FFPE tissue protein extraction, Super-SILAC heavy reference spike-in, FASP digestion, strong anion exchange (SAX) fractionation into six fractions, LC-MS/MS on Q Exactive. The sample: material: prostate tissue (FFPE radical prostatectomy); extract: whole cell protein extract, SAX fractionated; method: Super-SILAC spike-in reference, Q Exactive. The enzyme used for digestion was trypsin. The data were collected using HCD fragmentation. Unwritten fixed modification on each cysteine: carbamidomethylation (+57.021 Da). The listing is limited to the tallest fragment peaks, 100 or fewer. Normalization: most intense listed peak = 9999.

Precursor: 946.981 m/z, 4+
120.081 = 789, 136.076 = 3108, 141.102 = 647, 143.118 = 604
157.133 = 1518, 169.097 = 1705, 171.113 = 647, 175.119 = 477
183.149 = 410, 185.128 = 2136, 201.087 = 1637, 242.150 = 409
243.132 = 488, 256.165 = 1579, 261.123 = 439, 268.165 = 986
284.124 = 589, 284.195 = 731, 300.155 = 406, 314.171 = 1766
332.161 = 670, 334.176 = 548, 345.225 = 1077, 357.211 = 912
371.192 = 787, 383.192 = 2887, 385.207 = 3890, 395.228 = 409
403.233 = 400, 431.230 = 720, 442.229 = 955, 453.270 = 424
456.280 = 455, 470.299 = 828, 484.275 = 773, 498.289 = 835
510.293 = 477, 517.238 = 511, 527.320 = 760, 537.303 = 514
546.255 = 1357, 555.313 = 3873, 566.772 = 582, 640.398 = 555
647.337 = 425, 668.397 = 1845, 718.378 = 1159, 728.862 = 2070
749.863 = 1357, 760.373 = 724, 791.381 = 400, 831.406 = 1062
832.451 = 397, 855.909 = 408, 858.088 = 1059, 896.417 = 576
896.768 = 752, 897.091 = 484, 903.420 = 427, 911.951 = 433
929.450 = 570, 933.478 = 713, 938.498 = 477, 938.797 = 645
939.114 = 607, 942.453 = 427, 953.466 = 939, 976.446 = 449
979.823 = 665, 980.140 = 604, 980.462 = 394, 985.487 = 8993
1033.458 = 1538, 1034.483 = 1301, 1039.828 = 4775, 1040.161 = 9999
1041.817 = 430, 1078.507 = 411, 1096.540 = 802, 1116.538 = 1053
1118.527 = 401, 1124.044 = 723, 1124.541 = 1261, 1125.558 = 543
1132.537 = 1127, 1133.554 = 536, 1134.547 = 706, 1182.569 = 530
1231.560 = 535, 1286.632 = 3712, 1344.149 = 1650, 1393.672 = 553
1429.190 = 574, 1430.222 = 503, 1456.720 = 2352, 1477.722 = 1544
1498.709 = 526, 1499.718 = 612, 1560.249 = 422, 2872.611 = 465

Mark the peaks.
175.12,y1
345.23,y3
760.37,y6
976.45,y8
517.24,y9 2+
1132.54,y10
566.77,y10 2+
1456.72,y13
728.86,y13 2+
1124.04,y20 2+
1286.63,y23 2+
858.09,y23 3+
1344.15,y24 2+
1393.67,y25 2+
929.45,y25 3+
1429.19,y26 2+
1477.72,y27 2+
985.49,y27 3+
1039.83,y28 3+
1096.54,y30 3+
185.13,b2
256.17,b3
385.21,b4
498.29,b5
555.31,b6
668.40,b7
537.30,b6-H2O
157.13,a2
357.21,a4
470.30,a5
527.32,a6
640.40,a7
141.10,int. PA-CO
143.12,int. LG-CO
169.10,int. PA
171.11,int. LG
201.09,int. AE
243.13,int. EL
261.12,int. YP
268.17,int. PAV
284.20,int. LGI
300.16,int. ELG
314.17,int. IAE
332.16,int. YPA
334.18,int. GIY
371.19,int. AELG
383.19,int. PAVD
431.23,int. GIYP
136.08,imm Y
1040.16,y28 3+ 13C
1124.54,y20 2+ 13C

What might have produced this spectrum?
AIAELGIYPAVDPLDSTSRIMDPNIVGSEHYDVAR (99%)

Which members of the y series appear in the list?
y1, y3, y6, y8, y9, y10, y13, y20, y23, y24, y25, y26, y27, y28 and y30.

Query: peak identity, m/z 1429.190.
At m/z 1429.190 the ion is y26 2+, which denotes the last 26 residues (AVDPLDSTSRIMDPNIVGSEHYDVAR), charge 2+.

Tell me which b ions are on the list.
b2, b3, b4, b5, b6 and b7.

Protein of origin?
ATP synthase F(1) complex subunit beta, mitochondrial (ATP5F1B, P06576), residues 388 to 422.